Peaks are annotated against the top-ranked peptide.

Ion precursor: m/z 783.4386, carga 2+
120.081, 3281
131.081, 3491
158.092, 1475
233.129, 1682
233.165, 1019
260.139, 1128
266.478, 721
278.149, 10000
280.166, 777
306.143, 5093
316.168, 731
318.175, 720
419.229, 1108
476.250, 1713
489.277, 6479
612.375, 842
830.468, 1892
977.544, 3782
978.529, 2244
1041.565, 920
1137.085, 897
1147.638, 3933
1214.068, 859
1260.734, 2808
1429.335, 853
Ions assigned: y5 (489.277), y8 +LID (830.468), y9 +F (977.544), y11 +GI (1147.638), y12 +I (1260.734), b2 +(cam)-TF (306.143), b3 +I (419.229), b4 +G (476.250), y1-NH3 (158.092), a1 (131.081), a2 (278.149), Imm-F (120.081)
Suggested sequence: (cam)-TFIGIFLIDGVTGR
Confidence: very low

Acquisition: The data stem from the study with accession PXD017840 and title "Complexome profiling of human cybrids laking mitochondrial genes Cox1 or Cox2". Source organism: Homo sapiens. Sample details: run type: fraction series; strain: 143B osteosarcoma-derived cybrid; genotype: lacking mitochondrial MT-CO1 (Cox1); extract: blue-native gel slice, in-gel tryptic digest; fraction: 31. The protein sample was treated with trypsin for digestion. Setup: Q Exactive, HCD.